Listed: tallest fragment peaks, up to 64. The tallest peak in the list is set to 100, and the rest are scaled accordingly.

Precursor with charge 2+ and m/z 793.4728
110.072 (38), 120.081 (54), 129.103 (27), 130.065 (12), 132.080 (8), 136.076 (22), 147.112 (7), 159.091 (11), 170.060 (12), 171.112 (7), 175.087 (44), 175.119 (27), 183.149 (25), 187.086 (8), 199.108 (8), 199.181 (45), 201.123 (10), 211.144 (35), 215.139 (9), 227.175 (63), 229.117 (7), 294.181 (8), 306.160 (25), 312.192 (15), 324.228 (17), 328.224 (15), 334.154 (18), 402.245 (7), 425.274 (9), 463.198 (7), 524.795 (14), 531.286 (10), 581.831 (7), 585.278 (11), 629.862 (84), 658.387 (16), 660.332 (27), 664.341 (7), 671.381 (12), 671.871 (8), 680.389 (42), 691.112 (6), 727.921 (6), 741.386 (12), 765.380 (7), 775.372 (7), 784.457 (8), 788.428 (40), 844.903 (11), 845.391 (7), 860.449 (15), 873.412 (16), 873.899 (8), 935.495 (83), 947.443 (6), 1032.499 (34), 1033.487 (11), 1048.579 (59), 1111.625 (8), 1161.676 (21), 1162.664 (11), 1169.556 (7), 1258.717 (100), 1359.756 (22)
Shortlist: {"ILTPIIFKEENLR": "confident, 99%"}
Elemental formula: C74H124N18O20; Monoisotopic mass: 1584.9239 Da; Mass error: +4.5 ppm; Intensity explained: 64%; Bond coverage: 10 of 12; Protein match: Small ribosomal subunit protein mS22 (MRPS22, P82650); Species: Homo sapiens; Order not fixed by the main ion series: N11-L12
Peaks accounted for: Imm-F at 120.081; int(TP-CO) at 171.112; y1 at 175.119; int(PI-CO) at 183.149; int(TP) at 199.108; a2 at 199.181; int(PI) at 211.144; int(LT) at 215.139; b2 at 227.175; int(LTP-H2O) at 294.181; int(LTP) at 312.192; int(PII) at 324.228; b3 at 328.224; y3 at 402.245; b4 at 425.274; y8^2 at 524.795; y4 at 531.286; y10^2 at 629.862; y5 at 660.332; y11-H2O^2 at 671.381; y11-NH3^2 at 671.871; y11^2 at 680.389; y12-H2O^2 at 727.921; prec-H2O^2 at 784.457; y6 at 788.428; y7 at 935.495; y8 at 1048.579; y10 at 1258.717; y11 at 1359.756

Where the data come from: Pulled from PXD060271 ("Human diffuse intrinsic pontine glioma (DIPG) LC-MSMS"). Sample source (organism): Homo sapiens. Sample details: material: cells; extract: anti-Flag immunoprecipitation. Protease for the digest: trypsin. Fragment spectra were generated by HCD and measured on Q Exactive HF.